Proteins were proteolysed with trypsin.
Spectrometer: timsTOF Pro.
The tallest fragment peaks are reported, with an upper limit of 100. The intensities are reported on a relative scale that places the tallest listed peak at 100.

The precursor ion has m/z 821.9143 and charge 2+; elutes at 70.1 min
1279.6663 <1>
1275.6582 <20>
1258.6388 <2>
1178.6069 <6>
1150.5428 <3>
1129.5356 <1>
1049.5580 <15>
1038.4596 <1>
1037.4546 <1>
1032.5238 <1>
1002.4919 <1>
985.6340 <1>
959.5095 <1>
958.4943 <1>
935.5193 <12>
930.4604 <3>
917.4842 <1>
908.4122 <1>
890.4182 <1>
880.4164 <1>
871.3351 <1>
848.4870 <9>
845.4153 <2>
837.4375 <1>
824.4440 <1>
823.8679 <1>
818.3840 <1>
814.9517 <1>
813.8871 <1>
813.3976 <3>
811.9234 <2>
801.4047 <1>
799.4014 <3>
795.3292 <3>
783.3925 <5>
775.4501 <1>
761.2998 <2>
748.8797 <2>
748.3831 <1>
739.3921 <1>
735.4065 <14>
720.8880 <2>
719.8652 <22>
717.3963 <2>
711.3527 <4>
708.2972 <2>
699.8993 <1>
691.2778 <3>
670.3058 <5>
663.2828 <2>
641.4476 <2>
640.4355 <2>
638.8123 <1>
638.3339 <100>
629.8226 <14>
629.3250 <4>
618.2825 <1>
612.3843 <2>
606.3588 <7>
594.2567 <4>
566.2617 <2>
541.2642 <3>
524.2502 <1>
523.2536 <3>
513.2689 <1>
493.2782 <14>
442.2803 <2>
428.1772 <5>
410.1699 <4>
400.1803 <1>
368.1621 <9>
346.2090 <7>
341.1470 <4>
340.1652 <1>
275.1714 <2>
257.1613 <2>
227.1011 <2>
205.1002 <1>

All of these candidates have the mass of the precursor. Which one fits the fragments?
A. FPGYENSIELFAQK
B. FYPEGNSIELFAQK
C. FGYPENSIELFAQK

C fits best. The counts of b and y ions that match are 16 for A, 15 for B and 21 for C.

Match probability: 99%
Explained peaks:
- y2, 275.1714
- y3, 346.2090
- y4, 493.2782
- y5, 606.3588
- y6, 735.4065
- y7, 848.4870
- y8, 935.5193
- y9, 1049.5580
- y10, 1178.6069
- y11, 1275.6582
- y11^2, 638.3339
- y12^2, 719.8652
- y13^2, 748.3831
- b2, 205.1002
- b3, 368.1621
- b5, 594.2567
- b6, 708.2972
- b7, 795.3292
- b8, 908.4122
- b9, 1037.4546
- b10, 1150.5428
- y2-H2O, 257.1613
- y6-H2O, 717.3963
- y11-NH3, 1258.6388
- y11-H2O^2, 629.3250
- y11-NH3^2, 629.8226
- y12-NH3^2, 711.3527
- b6-NH3, 691.2778
- a3, 340.1652
- a5, 566.2617
- a8, 880.4164
- prec-NH3^2, 813.3976
- internal-PE, 227.1011
- internal-PEN, 341.1470
- internal-PENS, 428.1772
- internal-PENSI, 541.2642
- internal-PENSIE, 670.3058
- y13^2 iso1, 748.8797